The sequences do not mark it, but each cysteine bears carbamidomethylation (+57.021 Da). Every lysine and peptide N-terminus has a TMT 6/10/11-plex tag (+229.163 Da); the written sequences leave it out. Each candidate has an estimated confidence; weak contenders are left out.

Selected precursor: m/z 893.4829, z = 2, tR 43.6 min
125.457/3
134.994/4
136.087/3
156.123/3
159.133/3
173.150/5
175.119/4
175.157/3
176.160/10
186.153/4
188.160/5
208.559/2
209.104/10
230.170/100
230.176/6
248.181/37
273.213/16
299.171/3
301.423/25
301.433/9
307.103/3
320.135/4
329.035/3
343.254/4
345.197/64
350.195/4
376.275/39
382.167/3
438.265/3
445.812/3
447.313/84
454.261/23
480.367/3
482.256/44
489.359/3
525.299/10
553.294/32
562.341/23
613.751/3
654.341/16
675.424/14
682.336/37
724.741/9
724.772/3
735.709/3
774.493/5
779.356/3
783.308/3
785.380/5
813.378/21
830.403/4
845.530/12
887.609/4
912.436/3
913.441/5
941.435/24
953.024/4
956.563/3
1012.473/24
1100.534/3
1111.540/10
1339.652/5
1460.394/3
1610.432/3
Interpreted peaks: cleaved tag = 230.170 | y2 = 447.313 | b1 = 345.197 | b2 = 482.256 | y1 = 376.275 | b4 = 682.336 | b3 = 553.294 | b6 = 941.435 | b7 = 1012.473 | y3 = 562.341 | a2 = 454.261 | b5 = 813.378 | a4 = 654.341 | y4 = 675.424 | y6 = 845.530 | a3 = 525.299 | HA internal = 209.104 | b8 = 1111.540 | a5 = 785.380 | b10 = 1339.652 | y5 = 774.493 | a6 = 913.441 | QAV internal = 299.171 | y7-NH3 = 956.563
Best hit: DHAEMQAVIDAK
Estimated confidence: almost certain, 99%
Mass error: +0.9 ppm; Explained intensity: 74%; Bond coverage: 11 of 11; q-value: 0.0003; Protein: RAS protein activator like 2 (Rasal2, E9PW37); Location: 1214-1225; Precursor neutral mass: 1784.951 Da

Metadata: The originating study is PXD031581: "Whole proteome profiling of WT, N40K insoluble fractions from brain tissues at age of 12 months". The sample is from Mus musculus. Hippocampus extracted with RIPA; insoluble pellet in 8 M urea/2% SDS, in-gel digestion, TMT labeling, basic pH RP-HPLC into 80 fractions, 2.5 h C18 nanoLC gradient, Q Exactive HF data-dependent MS/MS. Conditions of this sample: run type: fraction series; material: hippocampus; time: 12 months of age; extract: RIPA-insoluble fraction (8 M urea, 2% SDS); tmt mix: wild type and N40K transgenic; fraction: 32. enzyme=trypsin. Instrument: Q Exactive HF, HCD.